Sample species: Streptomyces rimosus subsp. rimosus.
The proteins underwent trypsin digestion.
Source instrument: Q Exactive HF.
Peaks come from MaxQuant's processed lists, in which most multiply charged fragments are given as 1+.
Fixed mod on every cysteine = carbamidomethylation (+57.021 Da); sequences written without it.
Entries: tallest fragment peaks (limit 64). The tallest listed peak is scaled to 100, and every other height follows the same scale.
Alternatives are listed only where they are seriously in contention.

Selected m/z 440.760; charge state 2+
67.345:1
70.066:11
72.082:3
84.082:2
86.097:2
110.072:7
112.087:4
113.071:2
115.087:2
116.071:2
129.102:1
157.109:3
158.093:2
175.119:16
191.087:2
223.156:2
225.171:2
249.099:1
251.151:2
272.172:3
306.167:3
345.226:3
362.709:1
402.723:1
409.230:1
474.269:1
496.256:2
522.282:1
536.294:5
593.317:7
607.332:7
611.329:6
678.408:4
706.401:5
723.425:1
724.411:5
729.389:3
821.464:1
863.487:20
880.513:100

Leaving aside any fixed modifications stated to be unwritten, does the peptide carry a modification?
Nope.

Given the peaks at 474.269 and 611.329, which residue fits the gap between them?
With a residue mass of 137.059, histidine (H) matches the gap of 137.060.

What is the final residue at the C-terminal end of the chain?
That is arginine (R).

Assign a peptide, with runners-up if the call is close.
RLHEAVR
Confidence: 0.99

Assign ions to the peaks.
72.082 (immonium V); 86.097 (immonium L/I); 110.072 (immonium H); 112.087 (immonium R-NH3); 157.109 (y1-H2O); 158.093 (y1-NH3); 175.119 (y1); 306.167 (y5 2+); 345.226 (y3); 362.709 (y6 2+); 474.269 (y4); 536.294 (b4); 593.317 (y5-H2O); 607.332 (b5); 611.329 (y5); 678.408 (a6); 706.401 (b6); 724.411 (y6); 880.513 (precursor)

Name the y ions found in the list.
y1, y3, y4, y5 and y6.

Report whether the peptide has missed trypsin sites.
1, C-terminal to R1.

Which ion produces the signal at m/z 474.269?
The peak at m/z 474.269 is assigned to y4, which represents the last 4 residues (EAVR), charge 1+.